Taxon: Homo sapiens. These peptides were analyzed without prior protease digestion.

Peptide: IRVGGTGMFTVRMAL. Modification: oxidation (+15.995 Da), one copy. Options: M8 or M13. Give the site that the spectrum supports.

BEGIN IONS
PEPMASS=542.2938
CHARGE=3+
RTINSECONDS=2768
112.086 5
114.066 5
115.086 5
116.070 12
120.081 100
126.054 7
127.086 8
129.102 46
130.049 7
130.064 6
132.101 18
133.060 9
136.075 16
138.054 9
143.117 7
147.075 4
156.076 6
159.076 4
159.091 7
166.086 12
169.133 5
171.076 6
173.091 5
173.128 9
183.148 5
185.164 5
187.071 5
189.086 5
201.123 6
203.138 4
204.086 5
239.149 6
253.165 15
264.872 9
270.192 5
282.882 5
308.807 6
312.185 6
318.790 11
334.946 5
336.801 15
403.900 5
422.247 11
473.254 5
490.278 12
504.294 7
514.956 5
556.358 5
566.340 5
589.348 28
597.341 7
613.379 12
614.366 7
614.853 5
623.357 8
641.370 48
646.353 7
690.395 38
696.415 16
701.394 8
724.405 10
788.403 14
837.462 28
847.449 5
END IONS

M8 accounts for y5 at 589.348, y6 at 690.395 and y7 at 837.462, which M13 cannot do. It is on M8, making the peptide IRVGGTGM[Oxidation]FTVRMAL.

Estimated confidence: almost certain, 99%
Ion assignments: 112.086 -> R-NH3 immonium | 120.081 -> F immonium | 127.086 -> b2-NH3++ | 132.101 -> y1 | 159.076 -> int. GT | 173.128 -> int. TV-CO | 201.123 -> int. TV | 203.138 -> y2 | 253.165 -> b2-NH3 | 270.192 -> b2 | 312.185 -> b7-H2O++ | 473.254 -> y4-NH3 | 490.278 -> y4 | 504.294 -> int. FTVR | 566.340 -> b6-H2O | 589.348 -> y5 | 613.379 -> a7 | 623.357 -> b7-H2O | 641.370 -> b7 | 646.353 -> b12++ | 690.395 -> y6 | 724.405 -> b8-CH4SO | 788.403 -> b8 | 837.462 -> y7